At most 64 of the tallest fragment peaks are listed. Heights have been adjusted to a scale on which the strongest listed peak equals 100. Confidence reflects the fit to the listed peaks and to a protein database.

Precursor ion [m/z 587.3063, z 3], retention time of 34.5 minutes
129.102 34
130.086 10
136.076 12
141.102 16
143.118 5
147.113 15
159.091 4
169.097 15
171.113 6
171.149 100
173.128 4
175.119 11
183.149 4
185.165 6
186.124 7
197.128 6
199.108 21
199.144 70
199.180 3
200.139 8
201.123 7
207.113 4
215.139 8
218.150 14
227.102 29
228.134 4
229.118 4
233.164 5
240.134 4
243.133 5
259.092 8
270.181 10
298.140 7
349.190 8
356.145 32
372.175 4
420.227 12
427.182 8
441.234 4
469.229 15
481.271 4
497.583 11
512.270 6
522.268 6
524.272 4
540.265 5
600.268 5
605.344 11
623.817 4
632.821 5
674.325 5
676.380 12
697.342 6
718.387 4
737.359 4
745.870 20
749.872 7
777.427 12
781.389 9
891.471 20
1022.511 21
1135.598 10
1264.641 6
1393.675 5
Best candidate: VVAPEELMNTAK(cam)AMAK
Chance of being right: 90%
Calculated mass: 1758.9008 Da
Backbone bonds with an ion: 14 of 15
From protein: short-chain-enoyl-CoA hydratase (crt, C7G753)
Position in protein: 189-204
Species: Roseburia intestinalis
Assignments:
171.149 a2
199.144 b2
129.102 y1-H2O
356.145 internal-PEE
227.102 internal-PE
199.108 internal-PE-CO
1022.511 y9
745.870 y13(2+)
891.471 y8
141.102 internal-AP-CO
169.097 internal-AP
469.229 internal-PEEL
147.113 y1
218.150 y2
777.427 y7
420.227 y4
676.380 y6
497.583 y13(3+)
605.344 y5
1135.598 y10
270.181 b3
130.086 y1-NH3
781.389 y14(2+)
200.139 y2-H2O
259.092 internal-EE
349.190 y3
427.182 internal-APEE
215.139 internal-EL-CO
201.123 y2-NH3
298.140 internal-APE
697.342 y12(2+)
1264.641 y11
171.113 internal-VA
243.133 internal-EL
632.821 y11(2+)
143.118 internal-VA-CO
1393.675 y12
600.268 internal-PEELM
372.175 internal-EEL
623.817 y11-H2O(2+)
737.359 y13-NH3(2+)

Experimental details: The sample is from Roseburia intestinalis L1-82. Sample conditions: strain: L1-82; genome: PRJNA30005; medium: YCFA with 0.5% glucose; time: mid-exponential phase. The protease here was trypsin. Run on Q Exactive, fragmented with HCD.